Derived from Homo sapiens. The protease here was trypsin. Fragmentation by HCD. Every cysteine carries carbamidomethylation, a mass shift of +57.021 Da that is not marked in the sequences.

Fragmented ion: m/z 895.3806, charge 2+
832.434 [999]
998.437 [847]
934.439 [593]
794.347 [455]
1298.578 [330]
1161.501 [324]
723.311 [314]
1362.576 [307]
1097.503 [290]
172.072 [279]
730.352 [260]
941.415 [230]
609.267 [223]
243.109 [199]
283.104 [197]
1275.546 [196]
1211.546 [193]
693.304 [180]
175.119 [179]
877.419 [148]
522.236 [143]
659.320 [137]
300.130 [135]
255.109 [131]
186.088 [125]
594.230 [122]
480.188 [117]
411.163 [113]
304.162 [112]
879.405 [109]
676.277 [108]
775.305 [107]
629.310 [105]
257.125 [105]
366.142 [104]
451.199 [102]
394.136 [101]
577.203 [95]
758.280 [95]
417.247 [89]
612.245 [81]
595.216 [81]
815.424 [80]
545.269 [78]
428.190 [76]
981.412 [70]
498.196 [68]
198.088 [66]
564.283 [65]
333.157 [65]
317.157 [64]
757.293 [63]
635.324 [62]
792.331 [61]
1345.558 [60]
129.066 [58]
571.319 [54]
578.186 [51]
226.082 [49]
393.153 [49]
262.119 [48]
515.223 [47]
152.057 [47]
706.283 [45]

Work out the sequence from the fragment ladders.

Neutral precursor mass: 1788.747 Da, from m/z 895.3806 at charge 2+.

y ions, from the C-terminus, starting at water plus a proton (19.018):
y1 175.119: +156.101 = R
y2 304.162: +129.043 = E
y3 451.199: +147.037 = M(+15.99)
y4 522.236: +71.037 = A
y5 609.267: +87.031 = S
y6 723.311: +114.044 = N
y7 794.347: +71.036 = A
y8 941.415: +147.068 = F
y9 998.437: +57.022 = G
y10 1161.501: +163.064 = Y
y11 1275.546: +114.045 = N
y12 1362.576: +87.030 = S
Whole peptide (MH+) minus the last y ion: 427.18 = a gap, not read here

b series from the N-terminal end, starting value H+ (1.007):
b2 172.072: +171.065 = a gap that fits G + N (order open)
b3 243.109: +71.037 = A
b4 300.130: +57.021 = G
b5 428.190: +128.060 = Q
b6 515.223: +87.033 = S
b8 792.331: +277.108 = a gap that fits N + Y (order open)

Putting the steps together: (171.065 Da)AGQSNYGFANSAM(ox)ER. This is not a full sequence.

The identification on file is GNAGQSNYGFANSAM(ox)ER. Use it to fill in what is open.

The gap of 171.065 is GN, calculated 171.064.
Its calculated mass is 1788.749 Da, and the precursor gives 1788.747.

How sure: 0.99
Interpreted peaks: y1 = 175.119, y2 = 304.162, y3 = 451.199, y4 = 522.236, y5 = 609.267, y6 = 723.311, y7 = 794.347, y8 = 941.415, y9 = 998.437, y10 = 1161.501, y11 = 1275.546, y12 = 1362.576, b2 = 172.072, b3 = 243.109, b4 = 300.130, b5 = 428.190, b6 = 515.223, b8 = 792.331, y5-CH4SO = 545.269, y6-NH3 = 706.283, y7-CH4SO = 730.352, y8-CH4SO = 877.419, y9-CH4SO = 934.439, y9-NH3 = 981.412, y10-CH4SO = 1097.503, y11-CH4SO = 1211.546, y12-CH4SO = 1298.578, y12-NH3 = 1345.558, b3-NH3 = 226.082, b4-NH3 = 283.104, b5-NH3 = 411.163, b6-NH3 = 498.196, b8-NH3 = 775.305, int(AG) = 129.066, int(NA) = 186.088, int(AGQ) = 257.125, int(FAN) = 333.157